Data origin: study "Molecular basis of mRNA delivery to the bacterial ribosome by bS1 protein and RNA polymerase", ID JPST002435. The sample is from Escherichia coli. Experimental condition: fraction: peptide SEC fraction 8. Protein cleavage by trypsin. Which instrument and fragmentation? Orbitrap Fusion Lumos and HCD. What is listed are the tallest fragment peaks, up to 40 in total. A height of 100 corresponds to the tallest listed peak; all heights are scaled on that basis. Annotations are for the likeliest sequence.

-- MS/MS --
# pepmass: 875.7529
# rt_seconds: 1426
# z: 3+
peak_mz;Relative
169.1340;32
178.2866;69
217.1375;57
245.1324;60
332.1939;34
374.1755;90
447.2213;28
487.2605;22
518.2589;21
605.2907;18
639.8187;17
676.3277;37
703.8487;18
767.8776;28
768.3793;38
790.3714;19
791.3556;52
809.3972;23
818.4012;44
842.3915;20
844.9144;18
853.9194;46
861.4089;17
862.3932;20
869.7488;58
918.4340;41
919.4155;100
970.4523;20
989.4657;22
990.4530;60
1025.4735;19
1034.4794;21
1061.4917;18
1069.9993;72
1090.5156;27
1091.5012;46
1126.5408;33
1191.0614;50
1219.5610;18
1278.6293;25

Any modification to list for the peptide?
Yes. On the peptide: deamidation on N22.

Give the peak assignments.
332.1939  y3 +NAK
447.2213  y4 +N(+0.98)
518.2589  y5 +A
605.2907  y6 +S
676.3277  y7 +A
791.3556  y8 +D
862.3932  y9 +A
919.4155  y10 +G
990.4530  y11 +A
1091.5012  y12 +T
1219.5610  y13 +Q
842.3915  y17++
970.4523  y19++ +QQ
1034.4794  y20++ +Q
1069.9993  y21++ +A
1126.5408  y22++ +I
1191.0614  y23++ +E
245.1324  b2 +LM
374.1755  b3 +E
487.2605  b4 +I
1278.6293  b11
639.8187  b11++
703.8487  b12++ +Q
767.8776  b13++ +Q
818.4012  b14++ +T
853.9194  b15++ +A
1025.4735  y20-H2O++
1061.4917  y21-NH3++
809.3972  b14-H2O++
844.9144  b15-H2O++
217.1375  a2
869.7488  p-H2O+++
768.3793  b13++ 13C

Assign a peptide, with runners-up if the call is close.
LMEIAQQQHAQQQTAGADASAN(+0.98)NAK
Confidence in the match: probable, 95%

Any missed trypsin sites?
Zero.

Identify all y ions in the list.
y3, y4, y5, y6, y7, y8, y9, y10, y11, y12, y13, y17, y19, y20, y21, y22 and y23.